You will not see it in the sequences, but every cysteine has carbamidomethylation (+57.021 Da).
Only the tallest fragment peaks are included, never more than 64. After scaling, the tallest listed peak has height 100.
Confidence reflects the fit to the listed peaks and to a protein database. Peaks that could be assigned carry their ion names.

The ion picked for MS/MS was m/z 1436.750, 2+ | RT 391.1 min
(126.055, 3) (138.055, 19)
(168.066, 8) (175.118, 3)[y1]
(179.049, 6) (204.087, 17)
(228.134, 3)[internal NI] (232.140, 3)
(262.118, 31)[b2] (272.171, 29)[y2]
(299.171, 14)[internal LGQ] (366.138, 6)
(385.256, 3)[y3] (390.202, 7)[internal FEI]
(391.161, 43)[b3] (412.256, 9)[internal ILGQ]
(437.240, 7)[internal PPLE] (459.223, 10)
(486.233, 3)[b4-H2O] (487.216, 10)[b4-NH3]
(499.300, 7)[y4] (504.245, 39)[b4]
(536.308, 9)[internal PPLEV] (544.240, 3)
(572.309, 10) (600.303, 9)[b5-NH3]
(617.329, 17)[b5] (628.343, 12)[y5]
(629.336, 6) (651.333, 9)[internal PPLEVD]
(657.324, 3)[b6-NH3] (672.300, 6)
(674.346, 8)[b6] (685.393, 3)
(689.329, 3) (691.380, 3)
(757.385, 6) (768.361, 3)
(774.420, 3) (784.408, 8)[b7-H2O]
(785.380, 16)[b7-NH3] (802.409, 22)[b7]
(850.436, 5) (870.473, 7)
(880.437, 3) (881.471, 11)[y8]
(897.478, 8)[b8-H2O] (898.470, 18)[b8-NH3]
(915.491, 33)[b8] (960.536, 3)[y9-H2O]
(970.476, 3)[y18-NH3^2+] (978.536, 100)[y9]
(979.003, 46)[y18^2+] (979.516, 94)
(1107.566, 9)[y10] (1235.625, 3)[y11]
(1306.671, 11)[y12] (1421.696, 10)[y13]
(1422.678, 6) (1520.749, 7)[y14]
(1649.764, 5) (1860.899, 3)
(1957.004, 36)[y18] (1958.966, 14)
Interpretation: NFEILGQLPPLEVDAQEPPGVENIPR picked at isotope +1
Confidence: 90%
Lower-ranked matches: none found
PTMs: none | Formula: C129H203N33O41 | Matched intensity: 71% | Backbone bonds with an ion: 19 of 25 | From protein: Ciliary microtubule inner protein 2A (CIMIP2A, Q6J272) | Taxon: Homo sapiens | Measured neutral mass: 2871.485 Da (M+1 peak) | Stretches of unproven order: N1-F2, P9-E12, P19-V21

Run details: The material is from Homo sapiens. The sample: material: ejaculated spermatozoa. Protease: trypsin. Fragment ions were generated by HCD.